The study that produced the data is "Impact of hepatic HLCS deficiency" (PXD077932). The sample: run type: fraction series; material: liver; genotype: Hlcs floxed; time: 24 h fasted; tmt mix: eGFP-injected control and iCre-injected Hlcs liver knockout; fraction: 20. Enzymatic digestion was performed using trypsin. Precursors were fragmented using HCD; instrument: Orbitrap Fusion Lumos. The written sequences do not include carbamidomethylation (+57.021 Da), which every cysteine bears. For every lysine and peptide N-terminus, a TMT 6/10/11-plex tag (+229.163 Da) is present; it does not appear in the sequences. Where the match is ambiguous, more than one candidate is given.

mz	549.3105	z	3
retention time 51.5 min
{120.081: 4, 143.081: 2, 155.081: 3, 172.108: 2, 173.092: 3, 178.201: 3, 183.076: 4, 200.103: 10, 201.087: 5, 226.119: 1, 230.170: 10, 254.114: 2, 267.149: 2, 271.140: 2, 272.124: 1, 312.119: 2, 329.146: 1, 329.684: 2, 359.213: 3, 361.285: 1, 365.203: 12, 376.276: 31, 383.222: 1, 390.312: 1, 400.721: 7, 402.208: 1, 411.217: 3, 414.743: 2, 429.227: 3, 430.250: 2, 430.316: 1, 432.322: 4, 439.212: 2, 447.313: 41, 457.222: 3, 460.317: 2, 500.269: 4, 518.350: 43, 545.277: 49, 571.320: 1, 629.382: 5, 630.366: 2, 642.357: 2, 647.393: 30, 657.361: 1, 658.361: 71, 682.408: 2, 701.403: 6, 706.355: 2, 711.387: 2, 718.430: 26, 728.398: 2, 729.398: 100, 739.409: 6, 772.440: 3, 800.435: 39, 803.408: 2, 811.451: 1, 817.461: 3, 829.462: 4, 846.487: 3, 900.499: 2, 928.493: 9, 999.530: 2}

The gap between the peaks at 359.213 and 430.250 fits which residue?
The difference is 71.037, which corresponds to alanine (A), residue mass 71.037.

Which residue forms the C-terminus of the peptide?
It is lysine (K).

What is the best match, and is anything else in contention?
1. EADLAAQAEAAK 0.99

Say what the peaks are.
143.081 [int(AA)] | 172.108 [int(AQ-CO)] | 173.092 [int(AE-CO)] | 183.076 [int(AE-H2O)] | 200.103 [int(AQ)] | 201.087 [int(AE)] | 230.170 [whole tag] | 254.114 [int(AEA-H2O)] | 271.140 [int(AAQ)] | 272.124 [int(AEA)] | 329.146 [int(QAE)] | 359.213 [b1] | 376.276 [y1] | 414.743 [y6-H2O++] | 430.250 [b2] | 447.313 [y2] | 518.350 [y3] | 545.277 [b3] | 629.382 [y4-H2O] | 630.366 [y4-NH3] | 647.393 [y4] | 658.361 [b4] | 701.403 [y5-NH3] | 711.387 [b5-H2O] | 718.430 [y5] | 729.398 [b5] | 772.440 [a6] | 800.435 [b6] | 829.462 [y6-NH3] | 846.487 [y6] | 900.499 [y7-NH3] | 928.493 [b7] | 999.530 [b8]

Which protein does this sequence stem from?
Large ribosomal subunit protein uL11m (Mrpl11, Q9CQF0), residues 180 to 191.

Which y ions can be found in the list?
y1, y2, y3, y4, y5 and y6.

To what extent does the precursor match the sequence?
The calculated m/z is 549.3102, so the error is +0.5 ppm.

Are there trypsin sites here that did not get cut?
Missed sites: 0.